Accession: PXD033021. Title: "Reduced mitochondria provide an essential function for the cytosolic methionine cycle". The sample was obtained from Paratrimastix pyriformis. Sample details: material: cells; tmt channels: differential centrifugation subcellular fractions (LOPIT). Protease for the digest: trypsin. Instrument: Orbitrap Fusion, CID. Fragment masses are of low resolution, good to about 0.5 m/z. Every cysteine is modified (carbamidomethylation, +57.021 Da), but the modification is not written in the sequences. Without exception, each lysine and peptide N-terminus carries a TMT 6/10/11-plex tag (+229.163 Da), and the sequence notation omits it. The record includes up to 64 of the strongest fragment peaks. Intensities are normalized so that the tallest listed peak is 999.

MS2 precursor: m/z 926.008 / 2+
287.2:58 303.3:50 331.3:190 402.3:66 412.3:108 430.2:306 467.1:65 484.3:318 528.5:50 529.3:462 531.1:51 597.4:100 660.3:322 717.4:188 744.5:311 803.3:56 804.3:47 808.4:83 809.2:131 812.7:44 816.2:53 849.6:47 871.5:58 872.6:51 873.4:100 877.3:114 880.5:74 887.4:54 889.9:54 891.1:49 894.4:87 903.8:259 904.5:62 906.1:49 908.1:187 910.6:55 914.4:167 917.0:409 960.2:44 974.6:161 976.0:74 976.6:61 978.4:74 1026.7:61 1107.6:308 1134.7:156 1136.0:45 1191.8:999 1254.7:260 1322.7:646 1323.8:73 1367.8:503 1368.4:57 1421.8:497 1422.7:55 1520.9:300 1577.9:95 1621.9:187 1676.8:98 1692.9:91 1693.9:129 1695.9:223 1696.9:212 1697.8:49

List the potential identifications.
TVVMGCTEFLPLVR
Est. probability: 99%

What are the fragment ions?
303.3: a1
331.3: b1
402.3: a2
412.3: b2-18
430.2: b2
484.3: y4
529.3: b3
597.4: y5
660.3: b4
717.4: b5
744.5: y6
849.6: a6
873.4: y7
877.3: b6
917.0: precursor-18^2
974.6: y8
978.4: b7
1107.6: b8
1134.7: y9
1191.8: y10
1254.7: b9
1322.7: y11
1323.8: y11 isotope
1367.8: b10
1421.8: y12
1422.7: y12 isotope
1520.9: y13
1577.9: b12
1676.8: b13

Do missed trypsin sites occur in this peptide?
It has none.

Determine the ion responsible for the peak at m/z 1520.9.
m/z 1520.9: y13, the last 13 residues (VVMGCTEFLPLVR), charge 1+.